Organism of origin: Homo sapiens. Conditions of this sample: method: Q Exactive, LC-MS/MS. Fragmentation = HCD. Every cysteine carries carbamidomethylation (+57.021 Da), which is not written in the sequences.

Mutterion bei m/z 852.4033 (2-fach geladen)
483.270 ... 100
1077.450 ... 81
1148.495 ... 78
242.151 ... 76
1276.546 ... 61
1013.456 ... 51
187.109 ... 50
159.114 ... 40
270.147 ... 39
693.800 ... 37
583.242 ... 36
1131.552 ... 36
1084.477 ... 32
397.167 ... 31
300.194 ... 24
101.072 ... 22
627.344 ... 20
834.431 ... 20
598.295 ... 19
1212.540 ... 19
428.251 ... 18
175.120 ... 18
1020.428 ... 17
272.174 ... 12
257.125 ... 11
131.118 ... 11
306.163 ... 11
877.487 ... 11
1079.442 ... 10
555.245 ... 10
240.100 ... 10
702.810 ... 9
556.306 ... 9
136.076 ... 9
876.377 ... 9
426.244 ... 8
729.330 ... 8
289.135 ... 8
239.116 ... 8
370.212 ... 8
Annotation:
| m/z | ion |
|---|---|
| 483.270 | y5 |
| 1077.450 | y11 |
| 1148.495 | y12 |
| 242.151 | internal-LQ |
| 1276.546 | y13 |
| 1013.456 | y11-CH4SO |
| 187.109 | b2 |
| 159.114 | a2 |
| 693.800 | y14-H2O²⁺ |
| 300.194 | b3 |
| 101.072 | imm. Q |
| 627.344 | b6 |
| 598.295 | y6 |
| 1212.540 | y13-CH4SO |
| 428.251 | b4 |
| 175.120 | y1 |
| 1020.428 | y10 |
| 272.174 | y2 |
| 257.125 | internal-QQ |
| 702.810 | y14²⁺ |
| 556.306 | b5 |
| 876.377 | y8 |
| 426.244 | y4 |
| 729.330 | y7 |
| 370.212 | internal-LQQ |
Proposed peptide: SVLQQAGGSM(ox)MDGPGPR
Match confidence: likely, 80%
Runners-up: SVLQQAGGSMM(ox)DGPGPR (long shot, 20%)
Same sequence; the site is what is uncertain.
Observed mass: 1702.792 Da